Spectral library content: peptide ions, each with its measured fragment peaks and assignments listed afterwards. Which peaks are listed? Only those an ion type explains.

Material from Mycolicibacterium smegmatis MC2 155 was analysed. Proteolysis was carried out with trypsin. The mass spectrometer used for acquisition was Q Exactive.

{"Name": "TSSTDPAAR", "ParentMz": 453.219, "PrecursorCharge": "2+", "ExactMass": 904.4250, "mz_array": [70.07,74.06,88.04,112.09,157.11,158.09,161.09,171.08,175.12,189.09,207.63,240.13,258.11,414.25,529.27,630.32,717.35], "intensity_array": [63.4,62.2,14.1,22.4,7.8,17.0,43.2,19.7,77.6,24.7,15.4,7.6,8.8,100.0,7.8,8.2,13.5], "ion": ["Imm-P","a1","Imm-D","Imm-R-NH3","y1-H2O","y1-NH3","a2","b2-H2O","y1","b2","y4++","int. PAA","b3-H2O","y4","y5","y6","y7"]}
Certainty: 99%

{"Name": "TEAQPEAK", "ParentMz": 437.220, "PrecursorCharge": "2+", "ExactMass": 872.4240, "mz_array": [70.07,74.06,84.05,84.08,101.07,102.06,129.10,130.09,147.11,173.09,183.08,199.11,200.10,200.14,201.09,201.12,203.10,213.09,218.15,226.12,227.10,231.10,298.14,302.13,329.18,347.19,426.24,444.25,554.29,555.28,643.34], "intensity_array": [20.3,52.2,27.1,16.4,24.2,26.7,27.3,7.5,12.4,7.9,15.3,8.2,16.8,6.6,11.0,3.1,100.0,4.9,50.5,3.7,26.2,53.7,18.5,4.2,8.7,3.6,4.2,71.6,3.8,8.0,15.6], "ion": ["Imm-P","a1","Imm-E-H2O","Imm-K-NH3","Imm-Q","Imm-E","y1-H2O","y1-NH3","y1","int. EA-CO","int. EA-H2O","int. PE-CO","int. AQ","y2-H2O","int. EA","y2-NH3","a2","b2-H2O","y2","int. QP","int. PE","b2","int. PEA","b3","y3-H2O","y3","y4-H2O","y4","y5-H2O","y5-NH3","y6"]}
Certainty: 99%

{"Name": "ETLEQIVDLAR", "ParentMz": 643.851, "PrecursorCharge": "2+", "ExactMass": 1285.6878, "mz_array": [101.07,102.06,158.09,175.12,203.10,213.09,231.10,246.16,300.15,326.17,353.18,359.24,371.19,455.21,474.27,573.34,686.42,797.46,814.48,925.50,943.52,1056.61], "intensity_array": [42.0,53.7,18.9,84.5,27.7,76.3,27.1,22.2,17.0,35.4,15.2,90.9,19.8,15.7,55.8,100.0,84.8,38.4,68.0,24.6,63.8,22.6], "ion": ["Imm-Q","a1","y1-NH3","y1","a2","b2-H2O","b2","y2","int. DLA","b3-H2O","int. LEQ-H2O","y3","int. LEQ","b4-H2O","y4","y5","y6","y7-NH3","y7","y8-H2O","y8","y9"]}
Certainty: 99%

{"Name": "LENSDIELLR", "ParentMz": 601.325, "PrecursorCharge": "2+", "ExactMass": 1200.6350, "mz_array": [84.05,86.10,87.06,88.04,102.06,112.09,158.09,175.12,215.14,243.13,271.17,288.20,317.11,401.29,530.33,643.41,758.44,845.47,942.50,959.52], "intensity_array": [15.5,100.0,4.3,3.6,15.0,3.9,6.2,31.7,34.0,20.4,4.0,10.1,3.7,8.5,11.1,16.0,7.7,10.1,5.1,21.7], "ion": ["Imm-E-H2O","Imm-L/I","Imm-N","Imm-D","Imm-E","Imm-R-NH3","y1-NH3","y1","a2","b2","y2-NH3","y2","int. NSD","y3","y4","y5","y6","y7","y8-NH3","y8"]}
Certainty: 99%

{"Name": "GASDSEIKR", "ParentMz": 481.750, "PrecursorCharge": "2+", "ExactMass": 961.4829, "mz_array": [84.05,84.08,86.10,88.04,101.07,102.06,112.09,129.07,131.08,141.07,158.09,159.08,175.07,175.12,185.06,189.09,198.09,199.07,203.07,216.10,217.08,286.19,290.10,303.21,316.69,374.21,408.71,416.30,417.72,453.24,545.34,632.37,747.40,834.43], "intensity_array": [28.7,38.8,50.6,5.4,100.0,24.1,9.8,54.8,6.4,8.1,9.1,11.6,12.7,62.5,7.0,10.2,8.0,5.1,16.7,10.8,12.0,9.0,7.3,15.7,16.1,5.7,6.7,28.3,28.2,6.0,13.9,45.0,18.4,22.7], "ion": ["Imm-E-H2O","Imm-K-NH3","Imm-L/I","Imm-D","a2","Imm-E","Imm-R-NH3","b2","int. AS-CO","int. AS-H2O","y1-NH3","int. AS","int. SD-CO","y1","int. SD-H2O","int. SE-CO","b3-H2O","int. SE-H2O","int. SD","b3","int. SE","y2-NH3","int. SDS","y2","y5++","y6++","y7-H2O++","y3","y7++","y8++","y4","y5","y6","y7"]}
Certainty: 99%

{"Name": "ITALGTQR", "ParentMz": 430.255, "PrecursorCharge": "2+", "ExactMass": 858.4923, "mz_array": [74.06,84.05,86.10,101.07,112.09,143.12,145.10,155.08,157.13,158.09,171.11,173.09,175.12,185.13,187.14,197.13,215.14,268.17,286.15,444.22,461.25,574.33,645.37,746.41], "intensity_array": [5.4,6.1,100.0,3.2,2.6,3.0,3.5,1.3,3.4,2.4,2.1,3.2,15.2,1.9,13.6,13.0,6.7,6.8,1.9,1.7,8.8,6.9,10.7,3.0], "ion": ["Imm-T","Imm-Q-NH3","Imm-L/I","Imm-Q","Imm-R-NH3","int. LG-CO","int. TA-CO","int. TA-H2O","int. AL-CO","y1-NH3","int. LG","int. TA","y1","int. AL","a2","b2-H2O","b2","b3-H2O","y2-NH3","y4-NH3","y4","y5","y6","y7"]}
Certainty: 99%